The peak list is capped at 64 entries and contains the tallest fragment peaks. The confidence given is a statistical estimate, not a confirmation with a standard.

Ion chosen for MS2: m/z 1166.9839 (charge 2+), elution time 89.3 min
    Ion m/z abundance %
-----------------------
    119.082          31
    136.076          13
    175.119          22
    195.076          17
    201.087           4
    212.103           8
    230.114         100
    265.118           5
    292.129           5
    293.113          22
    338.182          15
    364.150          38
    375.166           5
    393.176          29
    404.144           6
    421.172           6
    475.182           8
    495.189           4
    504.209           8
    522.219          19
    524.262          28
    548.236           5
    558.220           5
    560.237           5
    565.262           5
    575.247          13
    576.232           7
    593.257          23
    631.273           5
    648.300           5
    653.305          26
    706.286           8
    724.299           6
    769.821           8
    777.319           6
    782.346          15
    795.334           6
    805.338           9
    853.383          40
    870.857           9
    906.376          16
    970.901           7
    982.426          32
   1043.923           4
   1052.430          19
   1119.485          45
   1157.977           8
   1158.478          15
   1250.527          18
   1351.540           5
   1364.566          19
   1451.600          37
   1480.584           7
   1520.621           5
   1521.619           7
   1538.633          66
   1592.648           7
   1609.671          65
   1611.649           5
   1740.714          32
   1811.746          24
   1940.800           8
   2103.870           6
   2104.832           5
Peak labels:
175.12  y1
338.18  y2
524.26  y3
653.31  y4
782.35  y5
853.38  y6
982.43  y7
1119.49  y8
1250.53  y9
1364.57  y10
1451.60  y11
1538.63  y12
769.82  y12(2+)
1609.67  y13
805.34  y13(2+)
1740.71  y14
870.86  y14(2+)
1811.75  y15
906.38  y15(2+)
1940.80  y16
970.90  y16(2+)
2103.87  y17
1052.43  y17(2+)
230.11  b2
393.18  b3
522.22  b4
593.26  b5
724.30  b6
795.33  b7
1351.54  b12
1480.58  b13
1520.62  y12-H2O
1521.62  y12-NH3
1592.65  y13-NH3
1043.92  y17-NH3(2+)
212.10  b2-H2O
375.17  b3-H2O
504.21  b4-H2O
575.25  b5-H2O
576.23  b5-NH3
706.29  b6-H2O
777.32  b7-H2O
565.26  a5
1157.98  parent-H2O(2+)
1158.48  parent-NH3(2+)
201.09  EA internal
265.12  YE-CO internal
292.13  QY internal
293.11  YE internal
364.15  YEA internal
421.17  QYE internal
495.19  YEAM internal
136.08  Imm-Y
Best hit: TQYEAMASSNMHEAEEWYR - secure, 99%
Modifications: none; Molecular formula: C99H141N27O35S2; Theoretical neutral mass: 2331.9525 Da; Cleavages seen: 17 of 18; Species: Homo sapiens; Residues whose order the peaks leave open: T1-Q2

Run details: The sample was taken from Homo sapiens. Conditions of this sample: material: tumor tissue; clinical group: adamantinomatous craniopharyngioma. The enzyme used for digestion was trypsin. Spectra were acquired by HCD fragmentation; the instrument was Q Exactive Plus.